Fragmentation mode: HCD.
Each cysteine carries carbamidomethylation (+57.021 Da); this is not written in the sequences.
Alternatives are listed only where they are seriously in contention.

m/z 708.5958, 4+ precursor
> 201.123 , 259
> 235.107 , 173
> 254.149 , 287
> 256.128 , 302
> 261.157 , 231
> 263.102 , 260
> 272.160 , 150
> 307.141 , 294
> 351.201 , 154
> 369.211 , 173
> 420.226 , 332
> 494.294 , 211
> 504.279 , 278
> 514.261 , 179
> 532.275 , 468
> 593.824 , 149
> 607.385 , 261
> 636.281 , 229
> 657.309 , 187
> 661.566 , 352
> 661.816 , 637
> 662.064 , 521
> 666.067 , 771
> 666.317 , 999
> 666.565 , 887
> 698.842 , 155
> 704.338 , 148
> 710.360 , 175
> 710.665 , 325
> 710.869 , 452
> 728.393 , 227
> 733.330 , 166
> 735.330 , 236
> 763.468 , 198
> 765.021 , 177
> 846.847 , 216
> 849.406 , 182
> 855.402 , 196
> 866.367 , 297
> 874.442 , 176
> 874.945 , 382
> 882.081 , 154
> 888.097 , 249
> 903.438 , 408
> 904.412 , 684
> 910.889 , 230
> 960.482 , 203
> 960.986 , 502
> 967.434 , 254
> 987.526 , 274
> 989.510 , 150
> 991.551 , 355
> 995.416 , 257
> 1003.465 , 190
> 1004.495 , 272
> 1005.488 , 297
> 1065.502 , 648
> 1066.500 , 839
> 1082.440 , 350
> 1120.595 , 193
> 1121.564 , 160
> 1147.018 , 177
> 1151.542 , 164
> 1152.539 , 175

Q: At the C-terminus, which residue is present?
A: It is lysine (K).

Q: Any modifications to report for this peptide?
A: No reportable modification.

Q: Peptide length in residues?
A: A total of 25 residues.

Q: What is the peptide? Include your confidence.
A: GLPGTLYPVIKEETNHSEMAEDLCK
Assignment confidence: 99%

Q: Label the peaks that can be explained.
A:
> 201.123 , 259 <none>
> 235.107 , 173 <none>
> 254.149 , 287 <int GTL-H2O>
> 256.128 , 302 <int PGT>
> 261.157 , 231 <none>
> 263.102 , 260 <none>
> 272.160 , 150 <int GTL>
> 307.141 , 294 <y2>
> 351.201 , 154 <none>
> 369.211 , 173 <int LPGT>
> 420.226 , 332 <y3>
> 494.294 , 211 <none>
> 504.279 , 278 <none>
> 514.261 , 179 <none>
> 532.275 , 468 <int PGTLY>
> 593.824 , 149 <none>
> 607.385 , 261 <none>
> 636.281 , 229 <none>
> 657.309 , 187 <none>
> 661.566 , 352 <none>
> 661.816 , 637 <none>
> 662.064 , 521 <none>
> 666.067 , 771 <y23^4>
> 666.317 , 999 <y23^4 M+1>
> 666.565 , 887 <y23^4 M+2>
> 698.842 , 155 <none>
> 704.338 , 148 <precursor-NH3^4>
> 710.360 , 175 <none>
> 710.665 , 325 <y18^3>
> 710.869 , 452 <none>
> 728.393 , 227 <none>
> 733.330 , 166 <none>
> 735.330 , 236 <y6>
> 763.468 , 198 <none>
> 765.021 , 177 <y19^3>
> 846.847 , 216 <y14^2>
> 849.406 , 182 <none>
> 855.402 , 196 <y22^3>
> 866.367 , 297 <y7>
> 874.442 , 176 <none>
> 874.945 , 382 <none>
> 882.081 , 154 <none>
> 888.097 , 249 <none>
> 903.438 , 408 <none>
> 904.412 , 684 <none>
> 910.889 , 230 <y15^2>
> 960.482 , 203 <none>
> 960.986 , 502 <none>
> 967.434 , 254 <y16^2>
> 987.526 , 274 <none>
> 989.510 , 150 <none>
> 991.551 , 355 <none>
> 995.416 , 257 <y8>
> 1003.465 , 190 <none>
> 1004.495 , 272 <none>
> 1005.488 , 297 <none>
> 1065.502 , 648 <y18^2>
> 1066.500 , 839 <none>
> 1082.440 , 350 <y9>
> 1120.595 , 193 <none>
> 1121.564 , 160 <none>
> 1147.018 , 177 <y19^2>
> 1151.542 , 164 <none>
> 1152.539 , 175 <none>